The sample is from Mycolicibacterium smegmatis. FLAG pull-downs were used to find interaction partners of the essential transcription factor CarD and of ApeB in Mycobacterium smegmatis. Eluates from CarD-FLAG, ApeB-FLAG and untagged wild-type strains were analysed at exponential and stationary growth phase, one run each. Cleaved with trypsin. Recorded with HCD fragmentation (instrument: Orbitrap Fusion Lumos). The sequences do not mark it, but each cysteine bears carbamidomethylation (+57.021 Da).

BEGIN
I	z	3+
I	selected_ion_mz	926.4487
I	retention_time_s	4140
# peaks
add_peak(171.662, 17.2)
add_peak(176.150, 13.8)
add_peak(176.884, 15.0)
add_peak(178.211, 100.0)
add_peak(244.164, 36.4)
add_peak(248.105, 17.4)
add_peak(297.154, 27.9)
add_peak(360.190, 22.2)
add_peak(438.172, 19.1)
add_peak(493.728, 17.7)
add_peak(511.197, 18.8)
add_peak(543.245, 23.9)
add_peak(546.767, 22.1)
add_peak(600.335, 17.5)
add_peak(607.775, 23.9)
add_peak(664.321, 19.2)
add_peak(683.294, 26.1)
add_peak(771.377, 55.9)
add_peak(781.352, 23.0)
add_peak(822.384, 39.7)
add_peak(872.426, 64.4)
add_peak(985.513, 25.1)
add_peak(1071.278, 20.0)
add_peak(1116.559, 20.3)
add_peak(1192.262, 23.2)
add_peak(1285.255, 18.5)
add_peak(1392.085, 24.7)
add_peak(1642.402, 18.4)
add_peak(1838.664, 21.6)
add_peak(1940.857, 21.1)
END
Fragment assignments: 244.164 is y2; 771.377 is y7; 872.426 is y8; 985.513 is y9; 1116.559 is y10; 297.154 is internal-PAQ
Match: YAPDLGDANPAQIYTAMLTGPQNMPK, 60%; something else, 40%
Measured neutral mass: 2776.324 Da